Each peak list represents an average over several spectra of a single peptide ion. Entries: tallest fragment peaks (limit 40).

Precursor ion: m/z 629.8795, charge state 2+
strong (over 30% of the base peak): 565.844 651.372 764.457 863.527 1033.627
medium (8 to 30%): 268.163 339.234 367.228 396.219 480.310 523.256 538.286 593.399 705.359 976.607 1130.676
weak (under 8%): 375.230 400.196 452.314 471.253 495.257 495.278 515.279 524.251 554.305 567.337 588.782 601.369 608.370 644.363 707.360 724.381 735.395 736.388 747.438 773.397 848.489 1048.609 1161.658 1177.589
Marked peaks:
mz,ion
375.230,y(3) +LSR
538.286,y(4) +Y
651.372,y(5) +L
764.457,y(6) +L
863.527,y(7) +V
976.607,y(8) +L
1033.627,y(9) +G
1130.676,y(10) +P
565.844,y(10)^2+
601.369,y(11)^2+ +A
396.219,b(5)
608.370,b(7) +VL
747.438,y(6)-NH3
268.163,int. PGL
367.228,int. PGLV
480.310,int. PGLVL
593.399,int. PGLVLL
Assignment: GAPGLVLLYLSR
Chance of being right: 99%
Mods: none
Calculated monoisotopic mass: 1257.7445 Da
Share of listed intensity explained: 79%
Backbone bonds with an ion: 9 of 11

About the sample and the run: In terms of species, the sample is from Zea mays. The spectra were recorded with CID fragmentation.